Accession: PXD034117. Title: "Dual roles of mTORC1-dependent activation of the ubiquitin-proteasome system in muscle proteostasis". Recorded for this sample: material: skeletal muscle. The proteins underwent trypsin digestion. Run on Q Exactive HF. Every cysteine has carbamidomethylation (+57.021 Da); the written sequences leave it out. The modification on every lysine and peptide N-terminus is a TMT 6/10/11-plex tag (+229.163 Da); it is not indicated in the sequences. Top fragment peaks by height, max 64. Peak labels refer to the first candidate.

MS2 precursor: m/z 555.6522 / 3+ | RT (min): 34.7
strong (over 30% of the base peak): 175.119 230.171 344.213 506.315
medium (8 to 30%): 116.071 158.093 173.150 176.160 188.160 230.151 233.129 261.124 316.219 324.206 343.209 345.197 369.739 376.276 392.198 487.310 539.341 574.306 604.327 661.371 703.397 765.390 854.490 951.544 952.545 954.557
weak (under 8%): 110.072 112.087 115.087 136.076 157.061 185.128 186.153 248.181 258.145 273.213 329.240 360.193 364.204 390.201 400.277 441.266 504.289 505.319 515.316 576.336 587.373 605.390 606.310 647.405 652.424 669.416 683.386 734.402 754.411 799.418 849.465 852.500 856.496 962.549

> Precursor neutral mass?
From (m/z − 1.00728) × 3 we get 1663.935 Da.

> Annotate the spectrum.
immonium R-NH3 at 112.087; immonium Y at 136.076; y1-NH3 at 158.093; y1 at 175.119; intact tag at 230.171; a1 at 316.219; y3 2+ at 324.206; b1 at 344.213; internal PYV at 360.193; b2 at 441.266; a3 at 576.336; b3 at 604.327; y3 at 647.405; y9 2+ at 661.371; b4 at 703.397; y5 at 849.465; y6 at 962.549

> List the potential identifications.
NPYVLSDKDR
Probability correct: 0.99

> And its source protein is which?
Leucyl-cystinyl aminopeptidase (Lnpep, Q8C129), residues 719 to 728.

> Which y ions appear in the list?
y1, y3, y5, y6 and y9.

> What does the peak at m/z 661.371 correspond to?
m/z 661.371 corresponds to y9 2+, i.e. the last 9 residues (PYVLSDKDR), charge 2+.

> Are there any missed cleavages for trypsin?
Yes, 1: after K8.